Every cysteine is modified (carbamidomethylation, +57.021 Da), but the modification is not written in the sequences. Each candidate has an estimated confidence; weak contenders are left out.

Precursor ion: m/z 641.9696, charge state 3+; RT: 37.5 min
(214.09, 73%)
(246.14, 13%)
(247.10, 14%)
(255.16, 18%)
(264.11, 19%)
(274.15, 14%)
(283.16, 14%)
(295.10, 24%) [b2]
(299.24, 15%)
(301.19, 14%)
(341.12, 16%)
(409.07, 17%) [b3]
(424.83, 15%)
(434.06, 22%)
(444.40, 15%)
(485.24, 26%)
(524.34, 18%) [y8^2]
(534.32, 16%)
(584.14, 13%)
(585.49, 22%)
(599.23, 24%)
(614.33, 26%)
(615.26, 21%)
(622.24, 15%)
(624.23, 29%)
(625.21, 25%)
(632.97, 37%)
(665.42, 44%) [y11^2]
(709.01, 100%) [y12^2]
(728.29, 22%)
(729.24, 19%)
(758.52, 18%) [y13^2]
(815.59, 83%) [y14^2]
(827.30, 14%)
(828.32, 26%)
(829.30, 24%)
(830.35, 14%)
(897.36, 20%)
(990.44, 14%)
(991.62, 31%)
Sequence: FM[+15.9949]NVSPANPGWFNRDR, 0.90
Precursor mass error: +1.2 ppm
Share of listed intensity explained: 30%
Backbone bonds with an ion: 5 of 15
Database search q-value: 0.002
Source protein: Transketolase (tkt, P45694)
Location: 45-60
Observed mass: 1922.887 Da
Residues the ladder does not order: F1-M2, P6-N8, P9-R16

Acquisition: Organism of origin: Bacillus subtilis subsp. subtilis NCIB 3610 = ATCC 6051 = DSM 10. Experimental condition: strain: NCIB 3610; material: pellicle biofilm cells; time: 32 h. The enzyme used for digestion was trypsin. Precursors were fragmented using HCD. Fragments were measured at unit resolution, so match them within 0.5 m/z.